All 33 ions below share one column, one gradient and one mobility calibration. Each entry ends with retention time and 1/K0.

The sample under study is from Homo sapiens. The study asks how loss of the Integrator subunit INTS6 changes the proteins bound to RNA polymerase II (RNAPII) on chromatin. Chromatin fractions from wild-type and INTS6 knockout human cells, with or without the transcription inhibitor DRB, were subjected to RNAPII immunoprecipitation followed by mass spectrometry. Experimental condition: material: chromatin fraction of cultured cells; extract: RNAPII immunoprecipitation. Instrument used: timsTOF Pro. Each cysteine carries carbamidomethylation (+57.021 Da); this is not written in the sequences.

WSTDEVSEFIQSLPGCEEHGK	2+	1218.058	38.5	1.240
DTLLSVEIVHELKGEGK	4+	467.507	31.8	0.779
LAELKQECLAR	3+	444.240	14.6	0.751
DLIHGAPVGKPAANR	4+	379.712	14.2	0.736
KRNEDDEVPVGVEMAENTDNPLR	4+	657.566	24.5	0.905
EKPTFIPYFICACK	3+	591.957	32.5	0.796
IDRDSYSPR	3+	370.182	8.5	0.694
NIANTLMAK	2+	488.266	20.1	0.811
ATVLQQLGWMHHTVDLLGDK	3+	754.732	36.0	0.942
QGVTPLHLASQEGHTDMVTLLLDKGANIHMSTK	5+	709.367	32.9	0.941
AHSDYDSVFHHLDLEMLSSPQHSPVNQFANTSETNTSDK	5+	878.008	31.9	1.084
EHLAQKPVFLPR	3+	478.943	16.9	0.805
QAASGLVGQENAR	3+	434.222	11.7	0.755
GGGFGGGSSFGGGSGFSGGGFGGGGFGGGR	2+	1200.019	30.4	1.206
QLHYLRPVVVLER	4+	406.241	23.3	0.760
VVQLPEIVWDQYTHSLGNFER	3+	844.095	42.2	0.950
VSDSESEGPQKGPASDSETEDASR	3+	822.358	8.8	0.890
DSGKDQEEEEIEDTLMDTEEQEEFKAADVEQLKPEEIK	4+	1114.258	35.2	1.195
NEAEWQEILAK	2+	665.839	30.3	0.928
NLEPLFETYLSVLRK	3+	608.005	42.6	0.886
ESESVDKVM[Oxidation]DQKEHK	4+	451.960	5.6	0.701
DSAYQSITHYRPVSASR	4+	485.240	18.5	0.815
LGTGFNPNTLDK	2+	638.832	21.7	0.921
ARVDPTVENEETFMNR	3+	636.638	19.6	0.873
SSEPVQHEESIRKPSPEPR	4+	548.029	8.9	0.837
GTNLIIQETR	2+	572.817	19.7	0.880
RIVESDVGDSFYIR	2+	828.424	24.0	1.060
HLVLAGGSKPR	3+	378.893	8.2	0.754
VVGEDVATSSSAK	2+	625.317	10.5	0.880
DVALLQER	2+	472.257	21.1	0.803
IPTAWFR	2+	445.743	28.1	0.763
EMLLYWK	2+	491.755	31.5	0.809
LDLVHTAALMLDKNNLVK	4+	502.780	38.7	0.830